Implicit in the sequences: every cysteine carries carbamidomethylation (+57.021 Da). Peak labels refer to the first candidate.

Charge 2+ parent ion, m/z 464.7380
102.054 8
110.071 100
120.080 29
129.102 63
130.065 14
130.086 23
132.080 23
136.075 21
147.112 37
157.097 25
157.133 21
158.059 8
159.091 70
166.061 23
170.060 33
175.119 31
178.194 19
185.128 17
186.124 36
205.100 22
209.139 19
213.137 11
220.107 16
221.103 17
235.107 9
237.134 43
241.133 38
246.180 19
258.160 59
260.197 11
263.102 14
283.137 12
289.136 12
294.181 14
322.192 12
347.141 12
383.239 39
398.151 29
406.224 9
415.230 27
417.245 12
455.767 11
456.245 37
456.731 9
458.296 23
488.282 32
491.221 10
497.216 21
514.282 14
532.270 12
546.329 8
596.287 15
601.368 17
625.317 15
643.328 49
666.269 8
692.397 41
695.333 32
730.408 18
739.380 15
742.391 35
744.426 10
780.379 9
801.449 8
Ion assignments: y1 +K = 147.11 | y2 +V = 246.18 | y3 +H = 383.24 | y4 +M = 514.28 | y5 +E = 643.33 | y6 +V = 742.39 | y1-H2O = 129.10 | y1-NH3 = 130.09 | y5-H2O = 625.32 | a2 = 258.16 | internal EMH = 398.15 | internal VEMH = 497.22 | immonium E = 102.05 | immonium H = 110.07 | immonium W = 159.09
Candidates, best first: {"WVEMHVK": 0.99}
Modifications: none
Theoretical neutral mass: 927.4637 Da
Share of listed intensity explained: 39%
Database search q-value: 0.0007
Protein match: Retinol dehydrogenase 5 (RDH5, Q92781)
Location: 95-101
Protein's organism: Homo sapiens
Observed mass: 927.461 Da
Order not fixed by the main ion series: none
Probable co-eluting peptide: QAELAIER (2+, m/z 465.26): y1 = 175.12 | y3 = 417.25 | y4 = 488.28 | y5 = 601.37 | y6 = 730.41 | y7 = 801.45

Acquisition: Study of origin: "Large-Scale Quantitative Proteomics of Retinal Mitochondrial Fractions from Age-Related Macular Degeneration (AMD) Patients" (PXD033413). The biological source of the sample is Homo sapiens. Recorded for this sample: material: retinal pigment epithelium, organelle-enriched fraction; clinical group: no AMD (Minnesota Grading System stage 1). Digestion was done with trypsin. MS used: Orbitrap Fusion Lumos.